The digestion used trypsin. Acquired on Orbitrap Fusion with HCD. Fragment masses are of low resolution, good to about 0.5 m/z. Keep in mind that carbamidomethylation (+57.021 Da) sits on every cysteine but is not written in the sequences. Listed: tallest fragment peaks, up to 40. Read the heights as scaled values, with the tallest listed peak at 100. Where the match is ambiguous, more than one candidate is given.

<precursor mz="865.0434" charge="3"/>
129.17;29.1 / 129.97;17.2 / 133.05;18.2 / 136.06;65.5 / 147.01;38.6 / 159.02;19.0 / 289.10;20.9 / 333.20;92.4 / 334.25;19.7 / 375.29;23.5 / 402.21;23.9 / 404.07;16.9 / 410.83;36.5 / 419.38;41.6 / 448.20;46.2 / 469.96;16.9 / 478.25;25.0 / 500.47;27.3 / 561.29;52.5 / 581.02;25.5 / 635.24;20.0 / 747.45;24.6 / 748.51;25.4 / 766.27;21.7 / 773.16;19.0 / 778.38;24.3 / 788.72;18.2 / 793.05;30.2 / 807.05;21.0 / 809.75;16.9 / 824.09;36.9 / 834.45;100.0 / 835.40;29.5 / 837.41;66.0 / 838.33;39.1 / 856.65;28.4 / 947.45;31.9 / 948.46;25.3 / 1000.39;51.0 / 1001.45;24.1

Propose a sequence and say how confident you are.
- TQHGNNNAYCQDNEISWLDWK, almost certain, 99%

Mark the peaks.
y6: 834.45
y2: 333.20
b8: 837.41
imm Y: 136.06
y4: 561.29
b9: 1000.39
y3: 448.20
b8 2+: 419.38
b8 isotope: 838.33
y1: 147.01
b14 2+: 824.09
y7: 947.45
y6 isotope: 835.40
y1-H2O: 129.17
b10 2+: 581.02
y5: 747.45
b9 isotope: 1001.45
b7: 766.27
b6-NH3: 635.24
imm W: 159.02